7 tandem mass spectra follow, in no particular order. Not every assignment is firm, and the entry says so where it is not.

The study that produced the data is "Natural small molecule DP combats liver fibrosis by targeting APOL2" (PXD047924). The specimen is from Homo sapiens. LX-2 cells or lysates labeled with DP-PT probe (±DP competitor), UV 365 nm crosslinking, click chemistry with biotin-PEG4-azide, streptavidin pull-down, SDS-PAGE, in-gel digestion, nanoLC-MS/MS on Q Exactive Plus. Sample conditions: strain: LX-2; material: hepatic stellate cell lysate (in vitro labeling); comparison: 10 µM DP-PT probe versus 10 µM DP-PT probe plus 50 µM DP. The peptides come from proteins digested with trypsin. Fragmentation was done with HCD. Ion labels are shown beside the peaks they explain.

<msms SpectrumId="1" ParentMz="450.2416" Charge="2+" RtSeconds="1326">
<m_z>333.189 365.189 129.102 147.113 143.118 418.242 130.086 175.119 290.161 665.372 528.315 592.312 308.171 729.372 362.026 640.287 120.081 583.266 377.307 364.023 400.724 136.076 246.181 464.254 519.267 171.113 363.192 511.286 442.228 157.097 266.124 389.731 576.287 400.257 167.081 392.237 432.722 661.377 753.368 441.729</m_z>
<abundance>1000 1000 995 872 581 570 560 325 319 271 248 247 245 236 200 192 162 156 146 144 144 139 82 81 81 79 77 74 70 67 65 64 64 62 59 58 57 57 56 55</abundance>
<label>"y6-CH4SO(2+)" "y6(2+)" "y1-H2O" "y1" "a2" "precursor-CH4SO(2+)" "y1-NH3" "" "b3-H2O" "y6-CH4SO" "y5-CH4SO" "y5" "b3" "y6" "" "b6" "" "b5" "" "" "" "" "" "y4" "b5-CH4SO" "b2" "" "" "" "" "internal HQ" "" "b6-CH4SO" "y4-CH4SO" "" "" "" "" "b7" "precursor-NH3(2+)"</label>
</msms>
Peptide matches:
* GLHQM[Oxidation]GIK 0.99
Calculated monoisotopic mass: 898.4695 Da | Source protein: Filamin-C (FLNC, Q14315) | Order not shown by the fragments: G1-L2

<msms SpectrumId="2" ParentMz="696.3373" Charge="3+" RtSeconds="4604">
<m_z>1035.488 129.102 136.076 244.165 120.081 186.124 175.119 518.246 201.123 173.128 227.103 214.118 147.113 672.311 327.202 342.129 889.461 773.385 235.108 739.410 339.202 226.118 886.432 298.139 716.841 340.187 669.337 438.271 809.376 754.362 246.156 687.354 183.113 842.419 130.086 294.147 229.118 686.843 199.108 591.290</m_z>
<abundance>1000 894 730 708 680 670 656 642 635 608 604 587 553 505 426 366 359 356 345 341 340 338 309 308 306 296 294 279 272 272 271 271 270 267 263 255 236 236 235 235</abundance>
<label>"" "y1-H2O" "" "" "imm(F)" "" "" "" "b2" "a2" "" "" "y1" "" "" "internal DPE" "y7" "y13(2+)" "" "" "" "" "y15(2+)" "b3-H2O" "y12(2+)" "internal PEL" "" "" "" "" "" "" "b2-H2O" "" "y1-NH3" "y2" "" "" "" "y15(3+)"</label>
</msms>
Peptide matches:
* LSDPELGVEEEPFHTIM[Oxidation]K 0.90
Calculated monoisotopic mass: 2085.9929 Da | Source protein: Condensin complex subunit 1 (NCAPD2, Q15021) | Order not shown by the fragments: L1-S2, P4-E5, G7-E11, P12-I16

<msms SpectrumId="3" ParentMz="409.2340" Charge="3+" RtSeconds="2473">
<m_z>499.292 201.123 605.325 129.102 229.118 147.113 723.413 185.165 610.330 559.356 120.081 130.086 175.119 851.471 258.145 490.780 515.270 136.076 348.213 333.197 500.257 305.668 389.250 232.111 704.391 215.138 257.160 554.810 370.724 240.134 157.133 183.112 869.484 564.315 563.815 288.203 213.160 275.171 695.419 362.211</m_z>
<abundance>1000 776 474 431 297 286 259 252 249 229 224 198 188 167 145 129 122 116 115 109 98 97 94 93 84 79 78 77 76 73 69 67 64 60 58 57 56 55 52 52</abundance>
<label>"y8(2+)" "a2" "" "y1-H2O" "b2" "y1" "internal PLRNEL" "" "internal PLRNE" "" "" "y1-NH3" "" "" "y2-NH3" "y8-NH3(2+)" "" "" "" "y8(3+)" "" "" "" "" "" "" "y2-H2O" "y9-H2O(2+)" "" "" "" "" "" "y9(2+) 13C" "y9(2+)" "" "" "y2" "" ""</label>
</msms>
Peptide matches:
* VEPLRNELQK 0.90
Calculated monoisotopic mass: 1224.6826 Da | Source protein: Cytoplasmic dynein 1 heavy chain 1 (DYNC1H1, Q14204) | Order not shown by the fragments: P3-L8

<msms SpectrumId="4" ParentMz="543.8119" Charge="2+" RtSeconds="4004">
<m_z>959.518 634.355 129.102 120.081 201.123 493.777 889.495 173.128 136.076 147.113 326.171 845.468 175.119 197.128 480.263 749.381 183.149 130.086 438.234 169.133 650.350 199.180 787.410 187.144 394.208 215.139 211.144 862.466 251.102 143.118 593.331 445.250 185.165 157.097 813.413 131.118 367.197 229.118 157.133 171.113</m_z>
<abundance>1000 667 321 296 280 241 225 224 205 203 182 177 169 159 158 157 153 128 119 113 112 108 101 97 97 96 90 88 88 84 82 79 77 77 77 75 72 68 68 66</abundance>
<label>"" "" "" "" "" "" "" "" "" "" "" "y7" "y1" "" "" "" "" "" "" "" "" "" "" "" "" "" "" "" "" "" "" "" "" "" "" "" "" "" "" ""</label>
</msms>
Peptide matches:
* LQDELVTLR 0.90
Calculated monoisotopic mass: 1085.6081 Da | Source protein: Microtubule-actin cross-linking factor 1, isoforms 1/2/3/4/5 (MACF1, Q9UPN3) | Order not shown by the fragments: L1-Q2, D3-L8

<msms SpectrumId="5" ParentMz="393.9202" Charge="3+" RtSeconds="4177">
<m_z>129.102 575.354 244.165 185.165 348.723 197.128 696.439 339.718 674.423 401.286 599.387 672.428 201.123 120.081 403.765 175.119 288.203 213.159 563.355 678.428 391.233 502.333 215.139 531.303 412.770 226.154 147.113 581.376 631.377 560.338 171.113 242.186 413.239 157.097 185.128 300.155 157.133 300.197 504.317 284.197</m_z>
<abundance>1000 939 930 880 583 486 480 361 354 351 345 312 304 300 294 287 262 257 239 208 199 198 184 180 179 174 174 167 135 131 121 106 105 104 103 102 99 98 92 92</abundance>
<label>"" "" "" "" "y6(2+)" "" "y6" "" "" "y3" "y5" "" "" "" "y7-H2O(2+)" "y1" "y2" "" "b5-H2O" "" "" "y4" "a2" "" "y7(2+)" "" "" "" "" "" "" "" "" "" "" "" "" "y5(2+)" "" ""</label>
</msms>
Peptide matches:
* ELIKPPTILR 0.99
Calculated monoisotopic mass: 1178.7387 Da | Order not shown by the fragments: E1-I3

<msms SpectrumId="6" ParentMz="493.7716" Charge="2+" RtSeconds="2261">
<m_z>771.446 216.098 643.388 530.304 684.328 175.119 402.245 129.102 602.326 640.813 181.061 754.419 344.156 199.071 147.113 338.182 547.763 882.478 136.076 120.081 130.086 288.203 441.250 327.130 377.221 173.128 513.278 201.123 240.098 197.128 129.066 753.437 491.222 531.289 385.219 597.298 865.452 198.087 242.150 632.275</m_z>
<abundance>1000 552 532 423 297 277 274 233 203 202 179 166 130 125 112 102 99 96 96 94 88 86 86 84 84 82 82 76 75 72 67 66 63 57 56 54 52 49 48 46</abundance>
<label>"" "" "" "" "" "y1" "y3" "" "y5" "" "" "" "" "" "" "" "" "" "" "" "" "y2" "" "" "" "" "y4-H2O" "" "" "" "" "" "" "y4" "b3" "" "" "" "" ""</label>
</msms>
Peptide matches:
* RDLAENIR 0.98
Calculated monoisotopic mass: 985.5305 Da | Source protein: Isoform 1 of Ankyrin repeat and death domain-containing protein 1A (ANKDD1A, Q495B1-1) | Order not shown by the fragments: R1-L3

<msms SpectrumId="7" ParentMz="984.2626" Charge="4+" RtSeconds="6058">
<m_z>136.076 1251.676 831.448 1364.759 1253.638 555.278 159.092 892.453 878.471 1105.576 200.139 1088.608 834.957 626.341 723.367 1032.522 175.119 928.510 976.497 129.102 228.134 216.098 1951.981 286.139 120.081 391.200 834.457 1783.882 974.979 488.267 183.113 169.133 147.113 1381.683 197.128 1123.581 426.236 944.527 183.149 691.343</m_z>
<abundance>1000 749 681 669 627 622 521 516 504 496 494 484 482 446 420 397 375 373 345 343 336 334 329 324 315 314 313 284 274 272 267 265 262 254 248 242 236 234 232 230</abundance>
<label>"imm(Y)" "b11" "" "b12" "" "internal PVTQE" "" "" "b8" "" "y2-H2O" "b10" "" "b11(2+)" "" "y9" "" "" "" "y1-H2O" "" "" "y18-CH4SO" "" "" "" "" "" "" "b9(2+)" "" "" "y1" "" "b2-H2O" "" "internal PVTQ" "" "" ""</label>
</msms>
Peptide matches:
* LTLLHNGEPLYIPVTQEPAPM[Oxidation]TEDLLEEQSEVLAK 0.60